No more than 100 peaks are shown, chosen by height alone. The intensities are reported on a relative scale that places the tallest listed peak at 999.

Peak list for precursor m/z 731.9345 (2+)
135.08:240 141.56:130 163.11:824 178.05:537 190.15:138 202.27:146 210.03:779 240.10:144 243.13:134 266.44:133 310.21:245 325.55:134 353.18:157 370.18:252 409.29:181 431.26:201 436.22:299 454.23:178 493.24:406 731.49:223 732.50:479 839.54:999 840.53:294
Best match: (-17.03)-QQLTGIPVLVLGNK (good, 90%)
PTMs: cyclisation to pyroglutamate on the N-terminus
Elemental formula: C67H115N17O19
Precursor error: -0.7 ppm
Intensity explained: 36%
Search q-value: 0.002
Residues whose order the peaks leave open: Q1-Q2, G5-I6, P7-V10, L11-K14
Explained peaks: 431.26 -> y4; 839.54 -> y8; 240.10 -> b2; 353.18 -> b3; 454.23 -> b4; 436.22 -> b4-H2O; 493.24 -> b5-H2O; 310.21 -> int IPV

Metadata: The protease used was trypsin. Instrument used: Q Exactive. Fragmentation used: HCD.